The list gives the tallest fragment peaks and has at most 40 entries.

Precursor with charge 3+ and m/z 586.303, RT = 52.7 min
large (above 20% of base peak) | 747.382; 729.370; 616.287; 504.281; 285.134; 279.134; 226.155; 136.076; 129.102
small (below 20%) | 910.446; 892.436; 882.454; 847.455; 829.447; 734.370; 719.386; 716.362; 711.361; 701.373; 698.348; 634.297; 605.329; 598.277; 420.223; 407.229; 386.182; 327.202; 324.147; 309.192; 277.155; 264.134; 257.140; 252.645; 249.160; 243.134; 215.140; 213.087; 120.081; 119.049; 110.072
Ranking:
  HFTFTLYLETPKPY (very strong)
PTMs: none | Elemental formula: C87H121N17O22 | Calculated mass: 1755.8872 Da | Protein match: Pregnancy-specific beta-1-glycoprotein 9 (PSG9, Q00887) | Observed mass: 1755.887 Da | Residues whose order the peaks leave open: H1-F2, F4-T5, P13-Y14
Peak labels: 110.072 (imm. H) | 120.081 (imm. F) | 136.076 (imm. Y) | 215.140 (TL internal) | 226.155 (PK internal) | 243.134 (LE internal) | 249.160 (LY-CO internal) | 252.645 (y4++) | 257.140 (a2+) | 277.155 (LY internal) | 279.134 (y2+) | 285.134 (b2+) | 309.192 (TPK-H2O internal) | 327.202 (TPK internal) | 386.182 (b3+) | 407.229 (y3+) | 504.281 (y4+) | 605.329 (y5+) | 616.287 (b5-H2O+) | 634.297 (b5+) | 716.362 (y6-H2O+) | 719.386 (a6+) | 729.370 (b6-H2O+) | 734.370 (y6+) | 747.382 (b6+) | 829.447 (y7-H2O+) | 847.455 (y7+) | 882.454 (a7+) | 892.436 (b7-H2O+) | 910.446 (b7+)

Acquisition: organism=Homo sapiens. Fragmentation: HCD.